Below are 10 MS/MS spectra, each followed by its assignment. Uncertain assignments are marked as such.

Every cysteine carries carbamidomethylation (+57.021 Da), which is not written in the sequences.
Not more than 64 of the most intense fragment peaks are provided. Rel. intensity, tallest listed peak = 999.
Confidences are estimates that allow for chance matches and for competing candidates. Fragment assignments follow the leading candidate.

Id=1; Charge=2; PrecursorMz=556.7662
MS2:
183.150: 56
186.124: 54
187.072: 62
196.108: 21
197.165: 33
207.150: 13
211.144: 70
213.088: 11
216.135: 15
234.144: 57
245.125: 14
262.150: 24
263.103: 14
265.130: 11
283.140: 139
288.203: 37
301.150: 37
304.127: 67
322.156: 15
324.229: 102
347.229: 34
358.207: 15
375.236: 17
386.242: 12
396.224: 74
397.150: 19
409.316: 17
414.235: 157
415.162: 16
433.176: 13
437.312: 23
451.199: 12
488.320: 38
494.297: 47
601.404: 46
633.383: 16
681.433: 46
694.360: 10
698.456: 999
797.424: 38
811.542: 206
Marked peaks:
234.144  y2
347.229  y3
433.176  b4
216.135  y2-H2O
386.242  y4-H2O
415.162  b4-H2O
Leading candidate: SVMDEFGISK
Match confidence: very likely, 90%

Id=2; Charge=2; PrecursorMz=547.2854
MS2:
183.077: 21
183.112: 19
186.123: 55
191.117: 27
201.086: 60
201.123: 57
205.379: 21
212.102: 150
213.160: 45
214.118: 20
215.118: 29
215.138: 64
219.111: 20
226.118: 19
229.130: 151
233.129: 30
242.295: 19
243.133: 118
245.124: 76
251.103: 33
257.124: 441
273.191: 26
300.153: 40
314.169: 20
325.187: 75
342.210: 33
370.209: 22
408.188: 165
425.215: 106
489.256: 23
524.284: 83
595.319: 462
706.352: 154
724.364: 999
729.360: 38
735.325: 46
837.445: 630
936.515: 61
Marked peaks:
595.319  y4
724.364  y5
837.445  y6
257.124  b2
370.209  b3
706.352  y5-H2O
229.130  a2
342.210  a3
215.138  internal LE-CO
243.133  internal LE
Leading candidate: QQLEEKYR
Match confidence: very likely, 90%

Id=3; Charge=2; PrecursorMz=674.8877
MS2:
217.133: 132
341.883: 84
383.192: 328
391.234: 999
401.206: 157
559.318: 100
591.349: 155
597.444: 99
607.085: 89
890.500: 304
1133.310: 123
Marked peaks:
391.234  b3
591.349  b5
890.500  b8
401.206  internal TVAE
Leading candidate: YKVTVAEVQRR
Match confidence: very likely, 90%

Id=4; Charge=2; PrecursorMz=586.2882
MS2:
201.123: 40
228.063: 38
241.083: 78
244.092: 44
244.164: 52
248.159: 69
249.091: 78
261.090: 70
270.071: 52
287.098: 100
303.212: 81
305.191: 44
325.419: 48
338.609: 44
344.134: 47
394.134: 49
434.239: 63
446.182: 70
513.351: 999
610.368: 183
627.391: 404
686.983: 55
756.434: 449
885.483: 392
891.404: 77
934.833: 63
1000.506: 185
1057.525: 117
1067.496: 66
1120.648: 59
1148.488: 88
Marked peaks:
303.212  y2
513.351  y4
627.391  y5
756.434  y6
885.483  y7
1000.506  y8
1057.525  y9
287.098  b3
610.368  y5-NH3
434.239  y7-H2O++
270.071  b3-NH3
244.092  internal EN
Leading candidate: NGDEENPLKR
Match confidence: near certain, 99%

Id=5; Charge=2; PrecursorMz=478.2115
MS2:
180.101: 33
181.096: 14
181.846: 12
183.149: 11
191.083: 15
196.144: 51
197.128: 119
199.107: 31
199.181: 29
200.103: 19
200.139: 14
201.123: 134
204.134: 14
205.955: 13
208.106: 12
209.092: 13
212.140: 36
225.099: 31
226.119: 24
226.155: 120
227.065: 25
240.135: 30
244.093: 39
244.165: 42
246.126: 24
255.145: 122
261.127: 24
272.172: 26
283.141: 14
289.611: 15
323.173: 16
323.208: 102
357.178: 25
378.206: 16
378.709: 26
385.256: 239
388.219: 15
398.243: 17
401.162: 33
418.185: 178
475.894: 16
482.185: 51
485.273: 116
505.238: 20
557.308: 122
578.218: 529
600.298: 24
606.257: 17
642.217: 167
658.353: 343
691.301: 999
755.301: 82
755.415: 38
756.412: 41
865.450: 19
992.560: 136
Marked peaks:
482.185  y3
642.217  y4
755.301  y5
201.123  b2
418.185  y3-CH4SO
578.218  y4-CH4SO
691.301  y5-CH4SO
Leading candidate: SILCCM[+15.9949]R
Match confidence: very likely, 90%

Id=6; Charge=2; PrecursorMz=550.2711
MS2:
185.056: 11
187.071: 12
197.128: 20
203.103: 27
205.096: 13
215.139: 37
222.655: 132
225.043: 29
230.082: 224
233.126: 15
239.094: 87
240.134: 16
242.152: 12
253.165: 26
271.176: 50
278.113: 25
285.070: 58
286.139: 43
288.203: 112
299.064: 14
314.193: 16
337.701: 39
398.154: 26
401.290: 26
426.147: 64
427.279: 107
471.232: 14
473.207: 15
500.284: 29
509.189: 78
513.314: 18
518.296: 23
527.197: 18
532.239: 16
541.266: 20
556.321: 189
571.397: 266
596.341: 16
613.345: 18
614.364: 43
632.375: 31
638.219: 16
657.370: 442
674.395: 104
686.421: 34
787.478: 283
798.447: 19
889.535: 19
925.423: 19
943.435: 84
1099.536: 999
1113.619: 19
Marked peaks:
288.203  y2
398.154  b3
527.197  b4
925.423  b7
271.176  y2-NH3
427.279  y3-NH3
556.321  y4-NH3
509.189  b4-H2O
638.219  b5-H2O
541.266  prec-H2O++
1099.536  prec
Leading candidate: [+42.0106]-EPEEERIR
Match confidence: near certain, 98%

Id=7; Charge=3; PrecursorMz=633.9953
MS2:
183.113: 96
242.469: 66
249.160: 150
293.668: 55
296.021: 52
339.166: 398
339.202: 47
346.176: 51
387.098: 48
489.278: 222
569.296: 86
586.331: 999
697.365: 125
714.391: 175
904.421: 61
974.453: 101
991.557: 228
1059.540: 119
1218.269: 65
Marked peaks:
339.166  y7++
714.391  y14++
586.331  b7
Leading candidate: AGSSGLLRNRGPGGSAEASR
Match confidence: toss-up, 60%
Not ruled out: something unlisted (toss-up, 40%)

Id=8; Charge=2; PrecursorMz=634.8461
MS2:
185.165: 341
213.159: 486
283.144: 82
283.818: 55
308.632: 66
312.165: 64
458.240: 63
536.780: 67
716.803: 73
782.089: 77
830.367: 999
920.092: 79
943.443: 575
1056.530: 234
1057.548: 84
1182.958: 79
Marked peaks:
458.240  y4
830.367  y8
943.443  y9
1056.530  y10
213.159  b2
312.165  y3-NH3
185.165  a2
Leading candidate: LVLLGGEEEGPR
Match confidence: very likely, 90%

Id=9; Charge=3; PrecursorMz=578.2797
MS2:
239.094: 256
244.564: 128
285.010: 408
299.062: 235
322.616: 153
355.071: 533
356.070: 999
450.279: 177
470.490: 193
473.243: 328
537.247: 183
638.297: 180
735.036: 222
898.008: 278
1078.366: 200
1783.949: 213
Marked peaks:
537.247  y4
638.297  y5
473.243  y4-CH4SO
Leading candidate: TNLEHTTGQLTTM[+15.9949]NR
Match confidence: toss-up, 60%
Not ruled out: something unlisted (toss-up, 40%)

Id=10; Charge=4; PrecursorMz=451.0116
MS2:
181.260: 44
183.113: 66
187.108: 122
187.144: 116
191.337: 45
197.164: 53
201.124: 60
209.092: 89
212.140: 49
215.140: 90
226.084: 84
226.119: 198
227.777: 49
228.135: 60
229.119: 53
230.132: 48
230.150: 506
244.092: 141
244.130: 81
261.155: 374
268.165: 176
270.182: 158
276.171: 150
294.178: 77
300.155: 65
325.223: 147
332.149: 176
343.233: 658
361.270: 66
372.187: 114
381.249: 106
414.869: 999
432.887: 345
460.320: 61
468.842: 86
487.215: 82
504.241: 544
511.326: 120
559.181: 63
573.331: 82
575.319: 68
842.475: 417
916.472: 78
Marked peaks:
261.155  y2
504.241  y4
916.472  y8
230.150  b2
343.233  b3
511.326  b5
244.130  y2-NH3
372.187  y3-H2O
487.215  y4-NH3
212.140  b2-H2O
325.223  b3-H2O
268.165  internal PAV
300.155  internal IDA
381.249  internal IPAV
Leading candidate: TKIPAVFKIDALNENK
Match confidence: very likely, 90%

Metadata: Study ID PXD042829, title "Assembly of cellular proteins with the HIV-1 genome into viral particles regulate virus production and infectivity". The analysed material came from Homo sapiens. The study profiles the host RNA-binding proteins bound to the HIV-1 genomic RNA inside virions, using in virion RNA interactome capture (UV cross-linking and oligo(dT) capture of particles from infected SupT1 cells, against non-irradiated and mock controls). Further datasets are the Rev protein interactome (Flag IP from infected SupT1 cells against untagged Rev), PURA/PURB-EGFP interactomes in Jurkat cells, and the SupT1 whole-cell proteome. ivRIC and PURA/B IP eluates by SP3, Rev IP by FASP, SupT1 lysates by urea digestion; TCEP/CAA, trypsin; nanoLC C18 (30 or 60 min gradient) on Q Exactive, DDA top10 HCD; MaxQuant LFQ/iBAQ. Peptides were generated by digestion with trypsin. Mass spectrometer: Q Exactive. The software merged each recognised isotope cluster into one peak at charge 1.